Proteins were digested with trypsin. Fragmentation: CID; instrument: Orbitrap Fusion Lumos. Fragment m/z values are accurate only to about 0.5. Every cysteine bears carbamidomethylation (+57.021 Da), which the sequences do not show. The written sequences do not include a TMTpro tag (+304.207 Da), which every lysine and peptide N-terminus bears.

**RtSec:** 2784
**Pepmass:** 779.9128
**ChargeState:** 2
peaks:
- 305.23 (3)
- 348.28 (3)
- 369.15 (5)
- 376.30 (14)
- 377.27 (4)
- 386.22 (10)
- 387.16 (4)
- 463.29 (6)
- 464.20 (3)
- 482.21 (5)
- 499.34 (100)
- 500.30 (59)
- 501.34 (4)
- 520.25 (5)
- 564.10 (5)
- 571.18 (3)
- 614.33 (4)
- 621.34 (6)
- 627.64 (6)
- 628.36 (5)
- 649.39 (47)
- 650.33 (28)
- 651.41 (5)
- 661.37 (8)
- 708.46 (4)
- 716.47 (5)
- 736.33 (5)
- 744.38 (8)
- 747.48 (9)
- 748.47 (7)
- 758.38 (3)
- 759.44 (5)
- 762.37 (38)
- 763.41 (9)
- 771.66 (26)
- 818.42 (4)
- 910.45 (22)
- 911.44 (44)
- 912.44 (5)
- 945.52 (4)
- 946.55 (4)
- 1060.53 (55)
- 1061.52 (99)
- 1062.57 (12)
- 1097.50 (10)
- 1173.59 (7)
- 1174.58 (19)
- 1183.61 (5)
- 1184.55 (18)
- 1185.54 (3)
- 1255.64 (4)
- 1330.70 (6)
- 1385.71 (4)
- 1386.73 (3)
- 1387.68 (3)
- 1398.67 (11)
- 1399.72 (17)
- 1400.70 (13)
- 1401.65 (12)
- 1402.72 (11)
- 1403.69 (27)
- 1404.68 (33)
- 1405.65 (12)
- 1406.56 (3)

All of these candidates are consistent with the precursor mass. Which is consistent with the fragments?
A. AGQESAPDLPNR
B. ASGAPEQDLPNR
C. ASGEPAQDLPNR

The answer is ASGEPAQDLPNR, option C. Matched b and y ions by option: 9 for A, 10 for B and 12 for C.

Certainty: 99%
Peak labels:
348.28,a1+
369.15,y3-NH3+
376.30,b1+
377.27,b1+ 13C
386.22,y3+
463.29,b2+
482.21,y4-NH3+
499.34,y4+
614.33,y5+
621.34,a4+
649.39,b4+
910.45,y8+
945.52,b7+
1060.53,b8+
1173.59,b9+
1183.61,y11+